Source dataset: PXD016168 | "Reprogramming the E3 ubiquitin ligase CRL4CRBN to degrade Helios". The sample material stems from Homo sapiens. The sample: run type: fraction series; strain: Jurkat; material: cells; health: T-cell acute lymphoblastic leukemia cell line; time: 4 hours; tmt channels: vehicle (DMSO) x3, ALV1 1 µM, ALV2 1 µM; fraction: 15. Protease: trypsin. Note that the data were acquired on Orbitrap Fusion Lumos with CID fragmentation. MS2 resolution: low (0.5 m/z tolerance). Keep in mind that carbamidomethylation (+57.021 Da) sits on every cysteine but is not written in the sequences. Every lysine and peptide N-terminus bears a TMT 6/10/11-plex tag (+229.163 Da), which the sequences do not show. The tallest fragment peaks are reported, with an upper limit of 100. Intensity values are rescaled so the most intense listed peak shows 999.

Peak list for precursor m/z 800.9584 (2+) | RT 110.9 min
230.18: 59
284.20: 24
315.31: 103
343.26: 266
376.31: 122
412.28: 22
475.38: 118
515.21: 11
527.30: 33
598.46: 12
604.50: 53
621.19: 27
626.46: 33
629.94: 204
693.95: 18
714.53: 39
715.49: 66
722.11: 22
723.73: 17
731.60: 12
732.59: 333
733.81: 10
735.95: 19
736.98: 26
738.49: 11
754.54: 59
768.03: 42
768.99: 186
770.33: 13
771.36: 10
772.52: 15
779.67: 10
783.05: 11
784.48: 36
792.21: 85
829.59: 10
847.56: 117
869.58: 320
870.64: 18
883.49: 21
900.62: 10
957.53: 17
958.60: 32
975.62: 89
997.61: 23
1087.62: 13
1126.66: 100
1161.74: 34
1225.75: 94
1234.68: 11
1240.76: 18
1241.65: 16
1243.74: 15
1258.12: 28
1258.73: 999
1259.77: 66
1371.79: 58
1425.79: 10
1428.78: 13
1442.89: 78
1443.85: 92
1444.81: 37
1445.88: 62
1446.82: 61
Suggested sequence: LPWQDQEVK
Certainty: 99%
Mods: only the fixed ones | Calculated monoisotopic mass: 1599.9026 Da | Precursor error: -0.2 ppm | Share of listed intensity explained: 75% | Bond coverage: 8 of 8 | Precursor neutral mass: 1599.902 Da
Marked peaks: 315.31 a1 | 343.26 b1 | 376.31 y1 | 412.28 a2 | 475.38 y2 | 598.46 a3 | 604.50 y3 | 626.46 b3 | 629.94 y8^2 | 714.53 y4-H2O | 715.49 y4-NH3 | 732.59 y4 | 754.54 b4 | 792.21 precursor-H2O^2 | 829.59 y5-H2O | 847.56 y5 | 869.58 b5 | 870.64 b5 iso1 | 958.60 y6-NH3 | 975.62 y6 | 997.61 b6 | 1126.66 b7 | 1161.74 y7 | 1225.75 b8 | 1240.76 y8-H2O | 1258.73 y8 | 1259.77 y8 iso1